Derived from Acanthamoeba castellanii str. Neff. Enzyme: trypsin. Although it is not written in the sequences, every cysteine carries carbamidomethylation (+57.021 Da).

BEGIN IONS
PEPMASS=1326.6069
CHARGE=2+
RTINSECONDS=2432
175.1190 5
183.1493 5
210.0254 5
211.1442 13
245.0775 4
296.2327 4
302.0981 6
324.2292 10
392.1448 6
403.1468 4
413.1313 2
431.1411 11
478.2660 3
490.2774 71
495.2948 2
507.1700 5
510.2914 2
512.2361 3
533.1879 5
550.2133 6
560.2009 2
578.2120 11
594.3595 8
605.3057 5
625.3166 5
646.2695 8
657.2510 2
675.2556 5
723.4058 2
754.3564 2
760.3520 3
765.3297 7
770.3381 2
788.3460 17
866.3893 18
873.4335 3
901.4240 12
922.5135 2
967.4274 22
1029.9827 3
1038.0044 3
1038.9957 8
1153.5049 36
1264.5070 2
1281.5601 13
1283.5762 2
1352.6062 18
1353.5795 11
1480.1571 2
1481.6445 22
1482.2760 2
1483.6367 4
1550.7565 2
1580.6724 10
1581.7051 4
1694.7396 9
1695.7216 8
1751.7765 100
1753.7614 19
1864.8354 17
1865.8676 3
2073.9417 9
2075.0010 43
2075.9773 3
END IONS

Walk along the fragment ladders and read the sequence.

The precursor is at m/z 1326.6069, its charge is 2+, and its neutral mass is 2651.199 Da.

Reading from the C-terminal end, the y series starts at water plus a proton (19.018):
y1 175.1190: +156.1012 = R
y? 490.2774: +315.1584 = an unresolved gap
y? 605.3057: +115.0283 = D
y? 765.3297: +160.0240 = C(+57.02)
y? 866.3893: +101.0596 = T
y? 967.4274: +101.0381 = T
y? 1153.5049: +186.0775 = W
y? 1281.5601: +128.0552 = Q
y? 1352.6062: +71.0461 = A
y? 1481.6445: +129.0383 = E
y? 1694.7396: +213.0951 = a gap that could be N + V
y? 1751.7765: +57.0369 = G
y? 2075.0010: +323.2245 = an unresolved gap
The gap from the last y ion to the whole peptide (MH+) is 577.21, which corresponds to an unresolved gap

b ions: N-terminus first, starting mass one proton (1.007):
b? 302.0981: +301.0908 = a gap that could be D + W
b? 431.1411: +129.0430 = E
b? 578.2120: +147.0709 = F
b? 675.2556: +97.0436 = P
b? 788.3460: +113.0904 = L/I
b? 901.4240: +113.0780 = L/I

These singly charged ions give only part of the sequence: [gap 301.0908]EFPLLG[gap 213.0951]EAQWTTCD[gap 315.1584]R. Any L could be I.

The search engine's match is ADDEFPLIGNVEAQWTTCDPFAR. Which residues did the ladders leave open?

Gap 301.0908 -> ADD (301.091)
Gap 213.0951 -> NV (213.111)
Gap 315.1584 -> PFA (315.158)
Peptide mass: 2651.196 Da (calculated).

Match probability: 0.99
Assignments: y1 175.1190 | y4 490.2774 | y5 605.3057 | y6 765.3297 | y7 866.3893 | y8 967.4274 | y9 1153.5049 | y10 1281.5601 | y11 1352.6062 | y12 1481.6445 | y14 1694.7396 | y15 1751.7765 | y18 2075.0010 | y18++ 1038.0044 | b3 302.0981 | b4 431.1411 | b5 578.2120 | b6 675.2556 | b7 788.3460 | b8 901.4240 | b4-H2O 413.1313 | b5-H2O 560.2009 | b6-H2O 657.2510 | b7-H2O 770.3381 | b12-NH3 1283.5762 | a4 403.1468 | a5 550.2133 | a7 760.3520 | a8 873.4335 | int PL-CO 183.1493 | int PL 211.1442 | int DE 245.0775 | int PLI 324.2292 | int DEF 392.1448 | int PLIGN 495.2948 | int DDEF 507.1700 | int PLIGNV 594.3595